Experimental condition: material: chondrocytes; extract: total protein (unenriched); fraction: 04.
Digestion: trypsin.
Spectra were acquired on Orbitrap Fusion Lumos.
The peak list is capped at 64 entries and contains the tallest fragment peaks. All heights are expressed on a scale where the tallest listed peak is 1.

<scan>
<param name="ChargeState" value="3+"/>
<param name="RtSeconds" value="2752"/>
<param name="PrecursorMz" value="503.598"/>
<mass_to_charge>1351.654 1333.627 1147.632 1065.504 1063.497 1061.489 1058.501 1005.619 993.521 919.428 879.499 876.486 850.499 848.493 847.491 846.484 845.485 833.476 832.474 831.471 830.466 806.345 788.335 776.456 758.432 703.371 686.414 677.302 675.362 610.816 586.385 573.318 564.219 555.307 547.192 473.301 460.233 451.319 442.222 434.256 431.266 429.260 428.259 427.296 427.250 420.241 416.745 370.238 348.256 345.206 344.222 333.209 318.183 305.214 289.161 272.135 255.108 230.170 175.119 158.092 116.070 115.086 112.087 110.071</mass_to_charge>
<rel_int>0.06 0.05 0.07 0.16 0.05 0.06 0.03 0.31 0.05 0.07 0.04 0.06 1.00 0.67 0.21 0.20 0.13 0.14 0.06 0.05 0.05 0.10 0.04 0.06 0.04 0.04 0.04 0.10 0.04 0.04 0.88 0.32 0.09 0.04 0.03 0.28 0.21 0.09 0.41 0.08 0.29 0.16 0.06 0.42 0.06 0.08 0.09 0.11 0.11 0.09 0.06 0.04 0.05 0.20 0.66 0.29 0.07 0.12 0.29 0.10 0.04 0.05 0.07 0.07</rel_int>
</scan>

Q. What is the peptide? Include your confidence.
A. (+304.21)-ERLELC(+57.02)DNR
Match probability: 99%

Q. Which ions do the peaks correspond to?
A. y1 = 175.12 | y2 = 289.16 | y4 = 564.22 | y5 = 677.30 | y6 = 806.35 | y7 = 919.43 | b1 = 434.26 | b4^2 = 416.75 | b7^2 = 610.82 | y1-17 = 158.09 | y2-17 = 272.14 | y4-17 = 547.19 | y6-18 = 788.34 | y8-17 = 1058.50 | b3-17 = 686.41 | immonium R-17 = 112.09 | tag ion = 305.21

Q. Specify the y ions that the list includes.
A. y1, y2, y4, y5, y6 and y7.

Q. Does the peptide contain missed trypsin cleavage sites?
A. 1, after R2.

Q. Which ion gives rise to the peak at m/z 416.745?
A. The peak at m/z 416.745 is b4^2: the first 4 residues (ERLE), charge 2+.

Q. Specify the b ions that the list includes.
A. b1, b4 and b7.